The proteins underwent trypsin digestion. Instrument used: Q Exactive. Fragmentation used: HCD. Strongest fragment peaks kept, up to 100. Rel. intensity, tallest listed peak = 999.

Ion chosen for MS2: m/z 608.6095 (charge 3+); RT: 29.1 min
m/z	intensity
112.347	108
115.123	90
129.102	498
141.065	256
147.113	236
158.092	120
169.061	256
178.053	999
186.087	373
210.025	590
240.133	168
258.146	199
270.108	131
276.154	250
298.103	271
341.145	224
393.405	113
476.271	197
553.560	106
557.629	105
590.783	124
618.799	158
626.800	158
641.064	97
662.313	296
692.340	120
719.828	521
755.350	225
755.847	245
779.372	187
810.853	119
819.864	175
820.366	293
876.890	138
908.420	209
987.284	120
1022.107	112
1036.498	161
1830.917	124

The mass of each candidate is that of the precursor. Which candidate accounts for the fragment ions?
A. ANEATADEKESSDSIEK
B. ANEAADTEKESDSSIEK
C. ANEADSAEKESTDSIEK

Answer: C

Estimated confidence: high, 99%
Peak assignments: y1 147.113, y2 276.154, y4 476.271, y6 692.340, y7 779.372, y8 908.420, y9 1036.498, y11²⁺ 618.799, y12²⁺ 662.313, y13²⁺ 719.828, y14²⁺ 755.350, y15²⁺ 819.864, y16²⁺ 876.890, b2 186.087, y1-H2O 129.102, y2-H2O 258.146, y15-H2O²⁺ 810.853, b2-NH3 169.061, b3-NH3 298.103, a2 158.092, y14²⁺ isotope 755.847, y15²⁺ isotope 820.366